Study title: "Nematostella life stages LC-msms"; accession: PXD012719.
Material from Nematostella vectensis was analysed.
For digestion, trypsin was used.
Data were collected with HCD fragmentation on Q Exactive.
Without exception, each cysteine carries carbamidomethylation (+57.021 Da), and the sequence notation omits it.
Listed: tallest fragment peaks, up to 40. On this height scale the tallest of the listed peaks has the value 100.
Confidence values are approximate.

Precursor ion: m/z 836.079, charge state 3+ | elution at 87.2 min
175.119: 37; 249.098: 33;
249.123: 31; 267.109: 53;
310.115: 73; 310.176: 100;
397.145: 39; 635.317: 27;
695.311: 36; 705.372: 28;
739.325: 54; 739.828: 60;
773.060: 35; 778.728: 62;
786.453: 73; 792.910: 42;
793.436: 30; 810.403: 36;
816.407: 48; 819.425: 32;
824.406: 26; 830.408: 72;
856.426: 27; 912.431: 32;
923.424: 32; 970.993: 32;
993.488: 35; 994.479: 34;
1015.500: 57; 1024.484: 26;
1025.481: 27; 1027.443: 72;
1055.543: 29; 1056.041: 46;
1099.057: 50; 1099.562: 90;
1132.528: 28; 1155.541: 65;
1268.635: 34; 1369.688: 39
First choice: [+43.0058]-EHSGLQLDTLTLKDTNCQVYK
Match confidence: 65%
Observed mass: 2505.215 Da
Peaks accounted for: 310.176 y2, 912.431 y7, 1027.443 y8, 1155.541 y9, 1268.635 y10, 1369.688 y11, 1055.543 y18^2+, 1099.057 y19^2+, 778.728 y20^3+, 310.115 b2, 397.145 b3, 695.311 b6, 923.424 b8, 1024.484 b9, 830.408 precursor-NH3^3+, 1025.481 b9 M+1, 1056.041 y18^2+ M+1, 1099.562 y19^2+ M+1